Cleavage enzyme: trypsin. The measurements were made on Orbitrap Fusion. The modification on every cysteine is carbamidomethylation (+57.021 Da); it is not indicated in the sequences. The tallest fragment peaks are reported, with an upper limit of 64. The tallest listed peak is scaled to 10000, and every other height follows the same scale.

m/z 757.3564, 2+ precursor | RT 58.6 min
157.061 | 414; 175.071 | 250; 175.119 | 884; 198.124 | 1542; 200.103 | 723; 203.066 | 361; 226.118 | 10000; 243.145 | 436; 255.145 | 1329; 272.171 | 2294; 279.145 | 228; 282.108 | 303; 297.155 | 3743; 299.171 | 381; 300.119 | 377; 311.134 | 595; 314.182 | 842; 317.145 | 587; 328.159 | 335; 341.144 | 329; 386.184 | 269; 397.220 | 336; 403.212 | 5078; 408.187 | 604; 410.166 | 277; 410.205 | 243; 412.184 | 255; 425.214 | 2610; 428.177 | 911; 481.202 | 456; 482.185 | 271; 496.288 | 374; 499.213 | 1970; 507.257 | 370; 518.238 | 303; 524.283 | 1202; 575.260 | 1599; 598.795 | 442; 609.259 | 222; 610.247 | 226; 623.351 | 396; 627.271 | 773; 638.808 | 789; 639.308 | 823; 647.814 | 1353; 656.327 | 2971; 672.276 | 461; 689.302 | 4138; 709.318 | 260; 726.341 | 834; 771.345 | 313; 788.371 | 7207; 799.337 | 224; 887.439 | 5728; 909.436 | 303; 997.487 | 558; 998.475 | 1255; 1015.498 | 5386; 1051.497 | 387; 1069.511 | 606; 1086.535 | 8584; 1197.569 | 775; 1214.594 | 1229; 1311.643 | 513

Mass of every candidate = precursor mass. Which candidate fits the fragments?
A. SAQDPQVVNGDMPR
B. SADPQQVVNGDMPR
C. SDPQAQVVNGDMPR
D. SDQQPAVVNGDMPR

C, which is SDPQAQVVNGDMPR. For the b and y ions, the match counts are 12 for A, 12 for B, 19 for C and 13 for D.

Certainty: 99%
Fragment assignments:
y1	175.119
y2	272.171
y3	403.212
y4	518.238
y5	575.260
y6	689.302
y7	788.371
y8	887.439
y9	1015.498
y10	1086.535
y11	1214.594
y12	1311.643
y12^2+	656.327
b2	203.066
b3	300.119
b4	428.177
b5	499.213
b6	627.271
b7	726.341
y2-NH3	255.145
y3-NH3	386.184
y6-NH3	672.276
y7-NH3	771.345
y9-H2O	997.487
y9-NH3	998.475
y10-NH3	1069.511
y11-NH3	1197.569
y11-H2O^2+	598.795
y12-NH3^2+	647.814
b3-H2O	282.108
b4-H2O	410.166
b5-H2O	481.202
b5-NH3	482.185
b6-H2O	609.259
b6-NH3	610.247
b7-NH3	709.318
a2	175.071
internal PQ-CO	198.124
internal QA	200.103
internal PQ	226.118
internal PQA	297.155
internal AQV	299.171
internal QAQ	328.159
internal DPQ	341.144
internal DPQA	412.184
internal PQAQ	425.214
internal PQAQV	524.283
internal PQAQVV	623.351